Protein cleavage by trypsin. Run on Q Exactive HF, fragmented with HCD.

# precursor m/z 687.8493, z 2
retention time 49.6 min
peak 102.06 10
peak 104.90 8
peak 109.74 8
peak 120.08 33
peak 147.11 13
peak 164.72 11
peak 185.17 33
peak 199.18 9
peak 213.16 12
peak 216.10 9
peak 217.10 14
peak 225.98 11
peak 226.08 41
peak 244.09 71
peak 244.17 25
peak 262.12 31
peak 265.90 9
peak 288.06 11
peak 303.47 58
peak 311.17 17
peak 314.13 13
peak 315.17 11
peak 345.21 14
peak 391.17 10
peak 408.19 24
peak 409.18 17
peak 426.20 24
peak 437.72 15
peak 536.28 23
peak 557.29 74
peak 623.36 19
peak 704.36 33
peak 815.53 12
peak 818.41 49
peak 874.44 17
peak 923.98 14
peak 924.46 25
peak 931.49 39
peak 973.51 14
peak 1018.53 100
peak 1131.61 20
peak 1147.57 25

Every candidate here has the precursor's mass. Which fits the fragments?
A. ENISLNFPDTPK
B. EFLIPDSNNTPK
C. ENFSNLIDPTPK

The answer is A. Compare the matched b and y ions: 10 for A, 3 for B and 8 for C.

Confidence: confident
Fragment ions: a1 (102.06); imm. F (120.08); y1 (147.11); a2 (216.10); b2-H2O (226.08); b2 (244.09); y2 (244.17); int NF (262.12); int PDT (314.13); int NIS (315.17); y3 (345.21); b4-H2O (426.20); b5 (557.29); y6 (704.36); b7 (818.41); y8 (931.49); y9 (1018.53); y10 (1131.61)